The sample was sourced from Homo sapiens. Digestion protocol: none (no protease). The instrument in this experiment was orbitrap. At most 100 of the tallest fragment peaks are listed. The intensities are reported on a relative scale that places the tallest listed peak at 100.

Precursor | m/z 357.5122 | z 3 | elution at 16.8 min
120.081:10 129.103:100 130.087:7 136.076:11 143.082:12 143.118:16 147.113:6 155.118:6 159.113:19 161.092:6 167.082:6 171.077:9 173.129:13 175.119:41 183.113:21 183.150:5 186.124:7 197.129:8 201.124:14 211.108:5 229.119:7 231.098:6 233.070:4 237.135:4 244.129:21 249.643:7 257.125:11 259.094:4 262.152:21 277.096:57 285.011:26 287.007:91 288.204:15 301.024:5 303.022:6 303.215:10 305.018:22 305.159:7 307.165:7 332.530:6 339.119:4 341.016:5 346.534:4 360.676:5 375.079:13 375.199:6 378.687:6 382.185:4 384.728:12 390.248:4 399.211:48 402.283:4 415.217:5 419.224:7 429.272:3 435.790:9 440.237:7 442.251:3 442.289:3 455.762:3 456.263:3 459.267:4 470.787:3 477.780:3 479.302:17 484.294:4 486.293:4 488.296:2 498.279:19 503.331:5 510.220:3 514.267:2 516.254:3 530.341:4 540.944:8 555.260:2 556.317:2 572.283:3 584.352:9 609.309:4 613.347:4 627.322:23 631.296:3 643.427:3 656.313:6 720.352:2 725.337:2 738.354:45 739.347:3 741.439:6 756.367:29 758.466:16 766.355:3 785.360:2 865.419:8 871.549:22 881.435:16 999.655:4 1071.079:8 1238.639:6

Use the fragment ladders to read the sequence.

For the precursor at m/z 357.5122 in charge state 3+, the neutral mass is 1069.515 Da.

y series read C-terminus first; origin at water plus a proton (19.018):
y1 175.119: +156.101 = R
y2 262.152: +87.033 = S
y3 399.211: +137.059 = H
y4 498.279: +99.068 = V
y5 627.322: +129.043 = E
y6 756.367: +129.045 = E
Last y ion to whole peptide (MH+): 314.16 = a gap, perhaps K + W, or Q + W

That gives <gap 314.16>EEVHSR; these steps do not settle the rest.

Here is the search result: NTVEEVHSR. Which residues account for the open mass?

NTV weighs 314.159, for the gap of 314.16.
Its calculated mass is 1069.515 Da, and the precursor gives 1069.515.

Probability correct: 0.99
Identified fragments:
175.119,y1
249.643,y4++
262.152,y2
305.159,y5-H2O++
378.687,y6++
382.185,y3-NH3
399.211,y3
498.279,y4
609.309,y5-H2O
627.322,y5
738.354,y6-H2O
756.367,y6